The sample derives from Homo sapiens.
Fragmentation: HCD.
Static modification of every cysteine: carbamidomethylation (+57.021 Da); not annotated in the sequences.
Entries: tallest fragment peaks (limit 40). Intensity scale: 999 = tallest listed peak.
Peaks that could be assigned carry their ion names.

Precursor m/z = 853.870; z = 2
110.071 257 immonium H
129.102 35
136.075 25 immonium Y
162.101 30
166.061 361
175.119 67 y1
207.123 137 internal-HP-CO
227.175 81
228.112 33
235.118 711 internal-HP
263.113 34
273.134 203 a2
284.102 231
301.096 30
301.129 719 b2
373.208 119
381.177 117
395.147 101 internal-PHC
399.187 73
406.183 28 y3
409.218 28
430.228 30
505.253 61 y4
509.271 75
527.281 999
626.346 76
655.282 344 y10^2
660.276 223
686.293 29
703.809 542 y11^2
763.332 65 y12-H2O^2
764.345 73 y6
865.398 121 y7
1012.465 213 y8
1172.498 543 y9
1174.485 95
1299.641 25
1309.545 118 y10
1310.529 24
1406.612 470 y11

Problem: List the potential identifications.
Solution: YHPHCFTCVVCAR
Conf.: 0.99

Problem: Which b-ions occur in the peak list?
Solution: b2.

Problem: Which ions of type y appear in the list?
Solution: y1, y3, y4, y6, y7, y8, y9, y10 and y11.

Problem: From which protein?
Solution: Zyxin (ZYX, Q15942), residues 463 to 475.

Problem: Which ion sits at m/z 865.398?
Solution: m/z 865.398 corresponds to y7, i.e. the last 7 residues (TCVVCAR), charge 1+.